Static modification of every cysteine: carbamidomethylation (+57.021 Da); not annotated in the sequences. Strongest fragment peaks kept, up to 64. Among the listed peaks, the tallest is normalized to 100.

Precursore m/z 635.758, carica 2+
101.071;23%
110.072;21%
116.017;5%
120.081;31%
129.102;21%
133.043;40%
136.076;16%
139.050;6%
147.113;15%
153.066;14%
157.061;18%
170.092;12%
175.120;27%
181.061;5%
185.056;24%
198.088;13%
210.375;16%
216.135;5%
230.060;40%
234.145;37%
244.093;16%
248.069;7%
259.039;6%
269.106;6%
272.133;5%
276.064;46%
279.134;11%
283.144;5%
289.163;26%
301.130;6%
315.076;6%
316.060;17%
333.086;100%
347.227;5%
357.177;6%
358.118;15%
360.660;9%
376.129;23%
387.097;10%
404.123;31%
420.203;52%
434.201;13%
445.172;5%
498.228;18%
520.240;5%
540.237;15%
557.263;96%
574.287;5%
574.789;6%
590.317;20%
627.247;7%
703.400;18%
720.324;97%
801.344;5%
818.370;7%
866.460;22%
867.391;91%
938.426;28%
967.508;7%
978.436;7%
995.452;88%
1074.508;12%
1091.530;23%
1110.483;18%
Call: CDGAFYHMNR
Assignment confidence: 99%
Molecular formula: C53H75N17O16S2 | Theoretical neutral mass: 1269.5019 Da | Bond coverage: 9 of 9 | Order not fixed by the main ion series: none
Annotation:
101.071;23% ?
110.072;21% immonium H
116.017;5% ?
120.081;31% immonium F
129.102;21% ?
133.043;40% a1
136.076;16% immonium Y
139.050;6% ?
147.113;15% ?
153.066;14% ?
157.061;18% ?
170.092;12% ?
175.120;27% y1
181.061;5% ?
185.056;24% ?
198.088;13% ?
210.375;16% ?
216.135;5% ?
230.060;40% ?
234.145;37% ?
244.093;16% int. DGA
248.069;7% a2
259.039;6% ?
269.106;6% int. HM
272.133;5% y2-NH3
276.064;46% b2
279.134;11% ?
283.144;5% ?
289.163;26% y2
301.130;6% int. YH
315.076;6% b3-H2O
316.060;17% ?
333.086;100% b3
347.227;5% ?
357.177;6% ?
358.118;15% ?
360.660;9% y5(2+)
376.129;23% a4
387.097;10% ?
404.123;31% b4
420.203;52% y3
434.201;13% y6(2+)
445.172;5% ?
498.228;18% y8(2+)
520.240;5% ?
540.237;15% y4-NH3
557.263;96% y4
574.287;5% ?
574.789;6% ?
590.317;20% ?
627.247;7% prec-NH3(2+)
703.400;18% ?
720.324;97% y5
801.344;5% ?
818.370;7% ?
866.460;22% ?
867.391;91% y6
938.426;28% y7
967.508;7% ?
978.436;7% y8-NH3
995.452;88% y8
1074.508;12% ?
1091.530;23% ?
1110.483;18% y9

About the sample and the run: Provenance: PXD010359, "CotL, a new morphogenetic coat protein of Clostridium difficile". Species sampled: Clostridioides difficile 630. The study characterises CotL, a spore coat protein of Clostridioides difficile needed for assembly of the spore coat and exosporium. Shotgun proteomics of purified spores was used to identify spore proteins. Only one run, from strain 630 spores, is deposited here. Conditions of this sample: strain: 630; material: spores; extract: total spore proteins, urea 8 M. The digestion used trypsin. The peptide ions were fragmented by HCD; the mass spectrometer was Q Exactive HF.